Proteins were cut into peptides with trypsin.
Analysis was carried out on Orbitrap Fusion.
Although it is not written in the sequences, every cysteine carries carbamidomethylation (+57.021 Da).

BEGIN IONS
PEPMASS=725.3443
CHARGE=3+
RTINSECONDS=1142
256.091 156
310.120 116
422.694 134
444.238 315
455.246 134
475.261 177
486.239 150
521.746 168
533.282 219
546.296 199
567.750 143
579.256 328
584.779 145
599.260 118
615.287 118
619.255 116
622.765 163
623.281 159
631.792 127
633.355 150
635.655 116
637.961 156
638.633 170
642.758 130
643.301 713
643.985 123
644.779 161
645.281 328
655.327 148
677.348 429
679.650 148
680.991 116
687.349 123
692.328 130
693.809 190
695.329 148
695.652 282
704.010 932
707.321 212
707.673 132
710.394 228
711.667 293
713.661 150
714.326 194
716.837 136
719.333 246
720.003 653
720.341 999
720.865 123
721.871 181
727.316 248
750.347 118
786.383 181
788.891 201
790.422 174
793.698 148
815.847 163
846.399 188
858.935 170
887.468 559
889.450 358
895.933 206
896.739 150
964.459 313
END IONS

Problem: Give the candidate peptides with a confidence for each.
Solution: M(+15.99)VHVDHHLGDQQEVMLNR (high)

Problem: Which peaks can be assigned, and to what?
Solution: 704.010 -> prec-64^3, 643.301 -> b(11)^2, 889.450 -> y(7), 579.256 -> b(10)^2, 964.459 -> y(16)^2, 719.333 -> prec-18^3, 533.282 -> y(4), 707.321 -> b(12)^2, 895.933 -> y(15)^2, 788.891 -> y(13)^2, 846.399 -> y(14)^2, 521.746 -> b(9)^2

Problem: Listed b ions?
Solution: b9, b10, b11 and b12.

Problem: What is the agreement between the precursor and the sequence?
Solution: The theoretical m/z is 725.3458, which gives an error of -2.1 ppm.

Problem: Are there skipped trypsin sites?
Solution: No missed cleavages.

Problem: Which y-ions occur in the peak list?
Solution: y4, y7, y13, y14, y15 and y16.